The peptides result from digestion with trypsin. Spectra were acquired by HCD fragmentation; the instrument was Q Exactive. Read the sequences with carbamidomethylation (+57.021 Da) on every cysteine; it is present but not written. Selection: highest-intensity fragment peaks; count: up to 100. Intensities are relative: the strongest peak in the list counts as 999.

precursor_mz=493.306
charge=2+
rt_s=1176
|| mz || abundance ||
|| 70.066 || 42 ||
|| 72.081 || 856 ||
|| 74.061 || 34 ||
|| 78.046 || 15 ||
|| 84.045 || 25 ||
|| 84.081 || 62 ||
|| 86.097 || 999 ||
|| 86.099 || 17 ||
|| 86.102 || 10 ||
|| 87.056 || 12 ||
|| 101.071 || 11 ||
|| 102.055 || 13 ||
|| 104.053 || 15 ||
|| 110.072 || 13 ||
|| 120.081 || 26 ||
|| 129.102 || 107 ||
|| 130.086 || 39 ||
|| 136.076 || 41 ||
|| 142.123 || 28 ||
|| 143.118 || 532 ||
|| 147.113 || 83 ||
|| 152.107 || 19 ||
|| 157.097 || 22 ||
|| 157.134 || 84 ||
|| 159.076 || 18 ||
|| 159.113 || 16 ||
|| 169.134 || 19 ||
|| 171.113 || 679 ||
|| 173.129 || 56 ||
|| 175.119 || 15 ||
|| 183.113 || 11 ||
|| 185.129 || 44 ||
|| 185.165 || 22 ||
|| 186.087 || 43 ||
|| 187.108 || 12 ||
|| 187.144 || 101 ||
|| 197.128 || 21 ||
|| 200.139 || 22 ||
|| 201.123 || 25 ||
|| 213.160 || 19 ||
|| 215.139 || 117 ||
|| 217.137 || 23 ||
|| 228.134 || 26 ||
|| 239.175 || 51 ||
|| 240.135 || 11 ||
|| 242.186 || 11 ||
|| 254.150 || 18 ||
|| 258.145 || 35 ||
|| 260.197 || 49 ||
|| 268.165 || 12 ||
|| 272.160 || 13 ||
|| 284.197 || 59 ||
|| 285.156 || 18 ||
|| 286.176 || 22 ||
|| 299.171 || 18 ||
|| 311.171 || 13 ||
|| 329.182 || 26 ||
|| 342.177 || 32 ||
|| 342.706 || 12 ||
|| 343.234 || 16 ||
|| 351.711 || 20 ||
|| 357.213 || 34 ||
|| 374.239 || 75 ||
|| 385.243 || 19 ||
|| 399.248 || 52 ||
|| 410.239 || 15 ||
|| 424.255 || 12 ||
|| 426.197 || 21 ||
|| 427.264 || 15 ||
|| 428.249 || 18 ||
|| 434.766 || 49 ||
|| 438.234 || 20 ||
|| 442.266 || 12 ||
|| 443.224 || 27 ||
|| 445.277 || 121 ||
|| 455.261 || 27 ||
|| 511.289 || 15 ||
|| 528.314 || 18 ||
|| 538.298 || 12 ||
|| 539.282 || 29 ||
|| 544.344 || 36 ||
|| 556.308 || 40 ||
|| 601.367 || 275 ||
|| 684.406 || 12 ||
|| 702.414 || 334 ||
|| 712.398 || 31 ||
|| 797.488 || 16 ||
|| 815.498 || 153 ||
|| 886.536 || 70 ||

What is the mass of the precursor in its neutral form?
984.597 Da, the result of (m/z minus 1.00728) times 2.

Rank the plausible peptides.
#1 VALTGVANIK 99%

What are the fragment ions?
| m/z | ion |
|---|---|
| 72.08 | immonium V |
| 74.06 | immonium T |
| 84.08 | immonium K-NH3 |
| 86.10 | immonium L/I |
| 87.06 | immonium N |
| 129.10 | y1-H2O+ |
| 130.09 | y1-NH3+ |
| 143.12 | a2+ |
| 147.11 | y1+ |
| 157.10 | internal GV |
| 157.13 | internal AL-CO |
| 159.08 | internal TG |
| 171.11 | b2+ |
| 185.13 | internal AL |
| 186.09 | internal AN |
| 187.14 | internal LT-CO |
| 197.13 | internal LT-H2O |
| 200.14 | internal NI-CO |
| 215.14 | internal LT |
| 228.13 | internal NI |
| 240.14 | internal TGV-H2O |
| 242.19 | y2-H2O+ |
| 254.15 | internal LTG-H2O |
| 258.15 | internal TGV |
| 260.20 | y2+ |
| 268.17 | internal ALT-H2O |
| 272.16 | internal LTG |
| 284.20 | b3+ |
| 285.16 | internal VAN |
| 286.18 | internal ALT |
| 299.17 | internal ANI |
| 329.18 | internal TGVA |
| 342.18 | internal GVAN |
| 342.71 | y7-H2O++ |
| 351.71 | y7++ |
| 357.21 | y3-NH3+ |
| 374.24 | y3+ |
| 385.24 | b4+ |
| 399.25 | y8-H2O++ |
| 424.26 | b5-H2O+ |
| 427.26 | y4-H2O+ |
| 428.25 | y4-NH3+ |
| 434.77 | y9-H2O++ |
| 442.27 | b5+ |
| 445.28 | y4+ |
| 544.34 | y5+ |
| 601.37 | y6+ |
| 684.41 | y7-H2O+ |
| 702.41 | y7+ |
| 797.49 | y8-H2O+ |
| 815.50 | y8+ |
| 886.54 | y9+ |

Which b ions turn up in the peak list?
b2, b3, b4 and b5.

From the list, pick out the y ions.
y1, y2, y3, y4, y5, y6, y7, y8 and y9.

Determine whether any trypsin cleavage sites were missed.
No missed cleavages.

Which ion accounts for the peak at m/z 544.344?
The peak at m/z 544.344 is the ion y5+, which here means the last 5 residues (VANIK), charge 1+.